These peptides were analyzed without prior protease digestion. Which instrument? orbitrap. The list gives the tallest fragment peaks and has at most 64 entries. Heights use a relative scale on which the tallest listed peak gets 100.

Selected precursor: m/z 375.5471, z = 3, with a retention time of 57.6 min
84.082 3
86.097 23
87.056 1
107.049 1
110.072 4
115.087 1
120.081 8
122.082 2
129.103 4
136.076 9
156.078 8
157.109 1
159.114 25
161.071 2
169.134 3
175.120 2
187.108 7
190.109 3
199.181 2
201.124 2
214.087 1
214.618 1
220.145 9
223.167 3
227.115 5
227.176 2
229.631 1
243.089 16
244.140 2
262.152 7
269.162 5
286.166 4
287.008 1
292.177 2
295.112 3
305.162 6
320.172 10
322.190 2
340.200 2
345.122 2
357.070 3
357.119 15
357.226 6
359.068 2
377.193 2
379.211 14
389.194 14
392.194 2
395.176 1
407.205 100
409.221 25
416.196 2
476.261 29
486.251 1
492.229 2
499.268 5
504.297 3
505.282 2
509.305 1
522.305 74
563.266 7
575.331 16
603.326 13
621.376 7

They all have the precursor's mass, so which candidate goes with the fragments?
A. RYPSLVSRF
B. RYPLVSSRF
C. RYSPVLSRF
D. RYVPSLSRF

C
A count of matched b and y ions gives 4 for A, 3 for B, 7 for C and 5 for D.

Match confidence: very strong, 99%
Fragment matches: {"Imm-L/I": 86.097, "Imm-F": 120.081, "Imm-Y": 136.076, "internal LS": 201.124, "internal SR": 244.140, "a2+": 292.177, "y2-NH3+": 305.162, "b2+": 320.172, "y2+": 322.190, "internal LSR": 357.226, "a3+": 379.211, "b3-H2O+": 389.194, "y3-NH3+": 392.194, "b3+": 407.205, "y3+": 409.221, "b4-H2O+": 486.251, "y4-H2O+": 504.297, "y4-NH3+": 505.282, "y4+": 522.305, "a5+": 575.331, "b5+": 603.326, "y5+": 621.376}